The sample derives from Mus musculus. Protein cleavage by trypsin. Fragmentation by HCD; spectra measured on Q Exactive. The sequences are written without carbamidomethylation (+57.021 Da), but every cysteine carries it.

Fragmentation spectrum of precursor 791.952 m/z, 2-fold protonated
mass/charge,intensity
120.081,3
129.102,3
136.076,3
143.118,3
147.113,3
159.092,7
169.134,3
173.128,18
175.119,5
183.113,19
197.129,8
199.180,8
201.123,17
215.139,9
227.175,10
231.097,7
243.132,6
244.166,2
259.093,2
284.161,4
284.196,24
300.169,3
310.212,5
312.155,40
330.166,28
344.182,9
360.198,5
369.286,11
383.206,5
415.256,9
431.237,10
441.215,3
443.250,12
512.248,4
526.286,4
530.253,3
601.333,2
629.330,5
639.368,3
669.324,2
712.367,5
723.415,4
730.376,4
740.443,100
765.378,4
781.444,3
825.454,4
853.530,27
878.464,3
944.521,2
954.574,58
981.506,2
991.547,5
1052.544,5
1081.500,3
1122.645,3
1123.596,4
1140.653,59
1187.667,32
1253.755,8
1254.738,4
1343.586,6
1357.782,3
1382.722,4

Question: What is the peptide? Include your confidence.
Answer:
  VTEIWTLPLVAGQR | 99%

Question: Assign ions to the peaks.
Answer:
m/z 740.44: y7
m/z 1140.65: y10
m/z 954.57: y9
m/z 312.16: b3-H2O
m/z 330.17: b3
m/z 853.53: y8
m/z 284.20: int LVA
m/z 183.11: b2-H2O
m/z 173.13: a2
m/z 201.12: b2
m/z 443.25: b4
m/z 431.24: y4
m/z 344.18: int TEI
m/z 215.14: int TL
m/z 415.26: a4
m/z 197.13: int TL-H2O
m/z 159.09: immonium W
m/z 231.10: int TE
m/z 243.13: int EI
m/z 712.37: b6-H2O
m/z 175.12: y1
m/z 360.20: y3
m/z 629.33: b5
m/z 310.21: int PLV
m/z 723.42: y7-NH3
m/z 730.38: b6
m/z 825.45: b7-H2O
m/z 300.17: int IW
m/z 1122.65: y10-H2O
m/z 601.33: a5
Likely also present: TVEEAAQLALDYMK, charge 2, m/z 791.40; its peaks: y1 147.11, y3 441.22, y5 669.32, y8 981.51, y9 1052.54